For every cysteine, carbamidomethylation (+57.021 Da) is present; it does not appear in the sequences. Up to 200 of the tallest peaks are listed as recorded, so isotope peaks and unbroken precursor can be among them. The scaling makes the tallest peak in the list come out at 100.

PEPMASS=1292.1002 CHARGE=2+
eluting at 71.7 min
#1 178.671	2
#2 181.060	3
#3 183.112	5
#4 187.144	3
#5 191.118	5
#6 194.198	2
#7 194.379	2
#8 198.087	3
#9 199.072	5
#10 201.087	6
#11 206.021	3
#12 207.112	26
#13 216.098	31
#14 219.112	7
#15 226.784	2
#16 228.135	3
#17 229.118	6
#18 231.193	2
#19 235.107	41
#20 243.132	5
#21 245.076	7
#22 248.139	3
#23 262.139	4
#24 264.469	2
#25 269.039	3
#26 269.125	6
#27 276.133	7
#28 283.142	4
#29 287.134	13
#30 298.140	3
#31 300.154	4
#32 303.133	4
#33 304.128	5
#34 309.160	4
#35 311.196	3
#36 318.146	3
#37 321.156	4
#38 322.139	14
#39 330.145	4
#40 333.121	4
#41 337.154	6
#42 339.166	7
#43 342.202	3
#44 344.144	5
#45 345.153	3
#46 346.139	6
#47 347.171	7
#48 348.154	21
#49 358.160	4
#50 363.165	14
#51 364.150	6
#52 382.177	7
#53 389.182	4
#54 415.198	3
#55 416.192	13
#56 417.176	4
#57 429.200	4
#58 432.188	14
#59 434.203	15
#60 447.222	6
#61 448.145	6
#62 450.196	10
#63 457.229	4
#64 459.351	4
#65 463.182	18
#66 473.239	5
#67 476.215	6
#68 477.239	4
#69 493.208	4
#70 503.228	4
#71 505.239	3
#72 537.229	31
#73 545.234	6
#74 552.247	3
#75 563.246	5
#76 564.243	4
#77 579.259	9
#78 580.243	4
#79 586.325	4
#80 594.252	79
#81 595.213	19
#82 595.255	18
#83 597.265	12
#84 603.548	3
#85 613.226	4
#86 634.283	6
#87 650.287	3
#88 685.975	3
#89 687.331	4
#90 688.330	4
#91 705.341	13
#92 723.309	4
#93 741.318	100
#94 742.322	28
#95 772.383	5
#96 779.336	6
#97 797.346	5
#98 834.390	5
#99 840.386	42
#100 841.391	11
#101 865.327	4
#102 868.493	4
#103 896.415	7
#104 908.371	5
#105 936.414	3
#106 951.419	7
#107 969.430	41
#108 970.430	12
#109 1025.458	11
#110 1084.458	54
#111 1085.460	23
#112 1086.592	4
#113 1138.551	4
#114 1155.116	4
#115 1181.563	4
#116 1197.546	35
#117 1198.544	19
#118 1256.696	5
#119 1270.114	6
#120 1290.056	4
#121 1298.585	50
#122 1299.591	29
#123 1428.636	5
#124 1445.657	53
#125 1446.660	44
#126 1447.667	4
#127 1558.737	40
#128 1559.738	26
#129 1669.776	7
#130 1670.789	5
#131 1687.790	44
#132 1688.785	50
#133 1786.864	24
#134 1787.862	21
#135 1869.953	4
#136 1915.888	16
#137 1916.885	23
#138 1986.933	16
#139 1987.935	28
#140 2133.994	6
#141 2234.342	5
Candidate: YASQFAEVELFTIDEVFGGW[Dioxidation]DK
Confidence in the match: 90%
Mods: dioxidation on W20
Monoisotopic mass: 2582.1853 Da
Precursor error: +0.2 ppm
Bond coverage: 18 of 21
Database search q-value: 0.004
Order not shown by the fragments: Y1-A2, G19-W20, D21-K22
Matched peaks:
262.139,y2
537.229,y4
594.252,y5
741.318,y6
840.386,y7
969.430,y8
1084.458,y9
1197.546,y10
1298.585,y11
1445.657,y12
1558.737,y13
1687.790,y14
1786.864,y15
1915.888,y16
1986.933,y17
2133.994,y18
235.107,b2
322.139,b3
450.196,b4
597.265,b5
797.346,b7
896.415,b8
1025.458,b9
1138.551,b10
463.182,y3-NH3
723.309,y6-H2O
951.419,y8-H2O
1428.636,y12-NH3
1669.776,y14-H2O
304.128,b3-H2O
432.188,b4-H2O
579.259,b5-H2O
580.243,b5-NH3
650.287,b6-H2O
779.336,b7-H2O
207.112,a2
191.118,int(FA-CO)
198.087,int(SQ-H2O)
201.087,int(AE)
216.098,int(SQ)
219.112,int(FA)
229.118,int(EV)
243.132,int(EL)
245.076,int(DE)
248.139,int(QF-CO)
269.125,int(ASQ-H2O)
276.133,int(QF)
287.134,int(ASQ)
300.154,int(AEV)
330.145,int(FAE-H2O)
333.121,int(GGW[Dioxidation])
342.202,int(VEL)
344.144,int(DEV)
345.153,int(SQF-H2O)
347.171,int(QFA)
348.154,int(FAE)
358.160,int(EVE)
363.165,int(SQF)
429.200,int(AEVE)
434.203,int(ASQF)
447.222,int(FAEV)
448.145,int(GGW[Dioxidation]D)
457.229,int(IDEV)
476.215,int(QFAE)
595.255,y5+i
742.322,y6+i
841.391,y7+i
970.430,y8+i
1085.460,y9+i
1198.544,y10+i
1299.591,y11+i
1446.660,y12+i
1447.667,y12+2i
1559.738,y13+i
1670.789,y14-H2O+i
1688.785,y14+i
1787.862,y15+i
1916.885,y16+i
1987.935,y17+i

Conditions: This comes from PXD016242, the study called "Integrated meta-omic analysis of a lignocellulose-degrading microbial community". Experimental condition: organism: SEM1b microbial consortium (Ruminiclostridium thermocellum, Coprothermobacter proteolyticus, Methanothermobacter thermautotrophicus and others); material: cells from culture; medium: spruce cellulose medium; time: 13 h. Digestion was done with trypsin. Acquired on Q Exactive with HCD.